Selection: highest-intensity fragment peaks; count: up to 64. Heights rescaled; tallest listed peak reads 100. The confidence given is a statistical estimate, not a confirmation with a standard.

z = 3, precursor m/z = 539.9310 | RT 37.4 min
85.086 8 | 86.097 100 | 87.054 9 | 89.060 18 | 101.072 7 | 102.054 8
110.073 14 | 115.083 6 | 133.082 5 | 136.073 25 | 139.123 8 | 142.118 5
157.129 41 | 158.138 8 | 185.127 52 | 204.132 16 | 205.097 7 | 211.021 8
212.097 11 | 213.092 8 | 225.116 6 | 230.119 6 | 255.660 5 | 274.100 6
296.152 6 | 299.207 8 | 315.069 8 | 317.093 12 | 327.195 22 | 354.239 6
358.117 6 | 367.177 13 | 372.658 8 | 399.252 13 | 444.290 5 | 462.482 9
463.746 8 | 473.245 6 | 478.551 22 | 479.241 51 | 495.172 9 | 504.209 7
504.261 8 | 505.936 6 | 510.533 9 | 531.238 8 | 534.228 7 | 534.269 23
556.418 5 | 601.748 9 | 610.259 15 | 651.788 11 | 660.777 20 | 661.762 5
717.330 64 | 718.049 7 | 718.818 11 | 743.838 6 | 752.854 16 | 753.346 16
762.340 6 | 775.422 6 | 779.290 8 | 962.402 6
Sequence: LALTQEEAEEYHGK (prob. 0.99)
Mods: none
Chemical formula: C70H108N18O26
Mass error: +1.8 ppm
Share of listed intensity explained: 51%
Cleavages seen: 8 of 13
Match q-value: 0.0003
Residues the ladder does not order: Q5-E6, E7-A8, Y11-H12, G13-K14
Identified fragments: {"imm(L/I)": 86.097, "y12 2+": 717.330, "b2": 185.127, "a2": 157.129, "imm(Y)": 136.073, "y12 3+": 478.551, "y11 2+": 660.777, "y2": 204.132, "y13 2+": 752.854, "y10 2+": 610.259, "imm(H)": 110.073, "b4": 399.252, "y11-H2O 2+": 651.788, "y10-NH3 2+": 601.748, "y4": 504.261, "imm(E)": 102.054, "y6": 762.340, "y13-H2O 2+": 743.838, "y8": 962.402}

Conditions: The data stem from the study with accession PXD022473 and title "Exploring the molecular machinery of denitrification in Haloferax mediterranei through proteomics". Species sampled: Haloferax mediterranei ATCC 33500. Recorded for this sample: strain: R-4 (ATCC 33500); material: membrane fraction (detergent micelles); genotype: wild type; treatment: anaerobic with 50 mM nitrate (denitrifying); time: 6 days anaerobic incubation; medium: 20% salt water with 0.5% yeast extract; extract: Triton X-100 solubilised membrane proteins; method: reversed-phase peptide LC, positive ESI QTOF, Auto MS/MS. Protein digestion was performed with trypsin. Fragmentation technique: CID.